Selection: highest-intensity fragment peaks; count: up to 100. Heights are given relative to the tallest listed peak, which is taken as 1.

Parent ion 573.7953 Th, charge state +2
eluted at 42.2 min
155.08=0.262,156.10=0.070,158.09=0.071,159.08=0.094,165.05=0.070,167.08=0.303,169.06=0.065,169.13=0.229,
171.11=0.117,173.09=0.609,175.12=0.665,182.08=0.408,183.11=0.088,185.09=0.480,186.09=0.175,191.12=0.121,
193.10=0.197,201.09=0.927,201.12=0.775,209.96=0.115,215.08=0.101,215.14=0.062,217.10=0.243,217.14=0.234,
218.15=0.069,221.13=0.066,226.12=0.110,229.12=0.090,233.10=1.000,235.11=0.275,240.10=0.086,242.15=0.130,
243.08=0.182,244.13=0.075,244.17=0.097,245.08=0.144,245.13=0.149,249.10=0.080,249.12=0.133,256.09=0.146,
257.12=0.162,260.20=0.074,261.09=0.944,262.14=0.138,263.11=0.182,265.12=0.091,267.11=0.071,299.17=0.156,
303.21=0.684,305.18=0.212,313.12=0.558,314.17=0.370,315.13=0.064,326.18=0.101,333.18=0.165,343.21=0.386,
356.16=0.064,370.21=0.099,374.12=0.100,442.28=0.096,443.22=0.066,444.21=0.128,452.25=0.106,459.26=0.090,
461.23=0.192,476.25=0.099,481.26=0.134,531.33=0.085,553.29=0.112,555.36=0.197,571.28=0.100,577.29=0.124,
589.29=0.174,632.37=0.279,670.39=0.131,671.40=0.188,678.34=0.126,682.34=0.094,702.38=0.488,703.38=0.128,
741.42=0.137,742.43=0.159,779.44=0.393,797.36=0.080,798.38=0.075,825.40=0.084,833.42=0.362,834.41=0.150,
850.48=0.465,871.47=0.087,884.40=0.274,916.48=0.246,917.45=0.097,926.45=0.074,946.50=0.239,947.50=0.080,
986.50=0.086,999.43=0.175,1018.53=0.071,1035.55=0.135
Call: AELMLQQADK
Match probability: 99%
Alternative assignments: none
Mods: none; Monoisotopic mass: 1145.5751 Da; Mass error: +0.9 ppm; Matched intensity: 20%; Bonds covered: 7 of 9; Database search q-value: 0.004; Order not shown by the fragments: A1-E2, D9-K10
Assignments: 201.09 = b2 | 173.09 = a2 | 702.38 = y6 | 314.17 = b3 | 833.42 = y7 | 946.50 = y8 | 461.23 = y4 | 589.29 = y5 | 333.18 = y3 | 262.14 = y2 | 444.21 = y4-17 | 571.28 = y5-18 | 244.13 = y2-18 | 443.22 = y4-18

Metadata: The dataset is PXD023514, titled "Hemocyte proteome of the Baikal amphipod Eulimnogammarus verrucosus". Descriptive proteome of circulating hemocytes from the Lake Baikal endemic amphipod Eulimnogammarus verrucosus, to catalogue hemocyte proteins including immune-related ones. Two protein extracts were prepared, one with and one without SDS to improve membrane protein recovery, each measured in three technical replicates. Experimental condition: organism: Eulimnogammarus verrucosus; material: hemocytes. Proteolytic enzyme: trypsin. Data acquired on Q Exactive.